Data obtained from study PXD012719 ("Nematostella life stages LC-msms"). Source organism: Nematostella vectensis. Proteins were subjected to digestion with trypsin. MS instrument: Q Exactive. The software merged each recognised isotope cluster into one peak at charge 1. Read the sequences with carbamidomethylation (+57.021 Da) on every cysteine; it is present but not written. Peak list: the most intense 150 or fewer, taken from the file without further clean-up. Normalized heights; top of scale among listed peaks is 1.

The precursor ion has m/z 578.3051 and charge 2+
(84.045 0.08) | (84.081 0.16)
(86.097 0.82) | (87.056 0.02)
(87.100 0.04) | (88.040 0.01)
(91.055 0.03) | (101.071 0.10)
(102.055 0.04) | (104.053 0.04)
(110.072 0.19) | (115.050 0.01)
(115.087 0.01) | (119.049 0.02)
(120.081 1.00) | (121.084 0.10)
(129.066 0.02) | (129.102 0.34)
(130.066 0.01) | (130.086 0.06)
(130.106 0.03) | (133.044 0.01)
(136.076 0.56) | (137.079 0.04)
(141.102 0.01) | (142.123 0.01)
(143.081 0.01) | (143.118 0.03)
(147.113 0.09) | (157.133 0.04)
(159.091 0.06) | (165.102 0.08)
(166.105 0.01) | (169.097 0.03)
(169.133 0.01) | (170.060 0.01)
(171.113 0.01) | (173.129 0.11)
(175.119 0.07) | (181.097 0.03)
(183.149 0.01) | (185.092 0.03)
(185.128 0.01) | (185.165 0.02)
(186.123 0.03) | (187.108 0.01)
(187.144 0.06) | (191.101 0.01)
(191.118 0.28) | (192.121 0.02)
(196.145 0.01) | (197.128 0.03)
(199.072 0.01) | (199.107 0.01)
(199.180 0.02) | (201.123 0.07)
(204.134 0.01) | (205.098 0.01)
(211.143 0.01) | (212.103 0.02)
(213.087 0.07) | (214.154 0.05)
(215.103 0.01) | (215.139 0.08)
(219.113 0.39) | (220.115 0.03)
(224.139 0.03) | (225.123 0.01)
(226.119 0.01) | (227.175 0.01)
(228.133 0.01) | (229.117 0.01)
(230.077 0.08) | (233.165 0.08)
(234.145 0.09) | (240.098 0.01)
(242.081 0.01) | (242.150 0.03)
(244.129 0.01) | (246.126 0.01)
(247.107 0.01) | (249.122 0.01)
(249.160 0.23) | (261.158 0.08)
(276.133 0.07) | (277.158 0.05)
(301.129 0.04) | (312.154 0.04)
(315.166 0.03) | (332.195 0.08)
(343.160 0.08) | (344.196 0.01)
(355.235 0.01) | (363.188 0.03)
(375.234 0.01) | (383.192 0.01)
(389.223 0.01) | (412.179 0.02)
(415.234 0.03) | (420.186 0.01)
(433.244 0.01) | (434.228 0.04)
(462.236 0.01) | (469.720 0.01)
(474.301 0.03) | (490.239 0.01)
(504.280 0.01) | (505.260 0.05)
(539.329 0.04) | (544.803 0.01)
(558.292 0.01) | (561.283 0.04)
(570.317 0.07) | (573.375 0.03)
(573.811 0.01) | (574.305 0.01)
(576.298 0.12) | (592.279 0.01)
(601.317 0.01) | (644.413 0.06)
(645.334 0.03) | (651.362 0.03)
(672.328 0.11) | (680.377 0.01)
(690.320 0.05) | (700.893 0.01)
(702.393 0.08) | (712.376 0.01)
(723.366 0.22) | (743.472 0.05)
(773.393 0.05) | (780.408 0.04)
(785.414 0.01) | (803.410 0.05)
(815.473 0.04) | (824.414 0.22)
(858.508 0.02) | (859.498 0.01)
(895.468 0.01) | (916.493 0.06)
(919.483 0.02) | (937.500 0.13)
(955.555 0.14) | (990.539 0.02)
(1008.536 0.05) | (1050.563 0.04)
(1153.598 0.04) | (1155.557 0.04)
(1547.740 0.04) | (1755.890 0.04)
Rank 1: FALTFAAAESK
P(correct): 0.99
Could also be: n/a
Mods: none
Monoisotopic mass: 1154.5972 Da
Cleavages seen: 10 of 10
Protein match: Lysosome-associated membrane glycoprotein 5 (NEMVEDRAFT_v1g232242, A7RTH6)
Precursor neutral mass: 1154.596 Da
Order not shown by the fragments: none
Peak assignments:
- E-H2O immonium, 84.05
- K-NH3 immonium, 84.08
- L/I immonium, 86.10
- L/I immonium isotope, 87.10
- E immonium, 102.06
- int(AA-CO), 115.09
- F immonium, 120.08
- F immonium isotope, 121.08
- y1-H2O+, 129.10
- y1-NH3+, 130.09
- y1-H2O+ isotope, 130.11
- int(AA), 143.08
- y1+, 147.11
- int(AL-CO), 157.13
- int(AL), 185.13
- int(LT-CO), 187.14
- a2+, 191.12
- a2+ isotope, 192.12
- int(LT-H2O), 197.13
- int(LT), 215.14
- b2+, 219.11
- b2+ isotope, 220.12
- y2+, 234.15
- y5-H2O++, 244.13
- int(TF), 249.12
- b3+, 332.20
- int(AAAE), 343.16
- y3+, 363.19
- b4-H2O+, 415.23
- b4+, 433.24
- y4+, 434.23
- y5+, 505.26
- y6-H2O+, 558.29
- y6+, 576.30
- y7+, 723.37
- y8+, 824.41
- y9-H2O+, 919.48
- y9+, 937.50
- y10+, 1008.54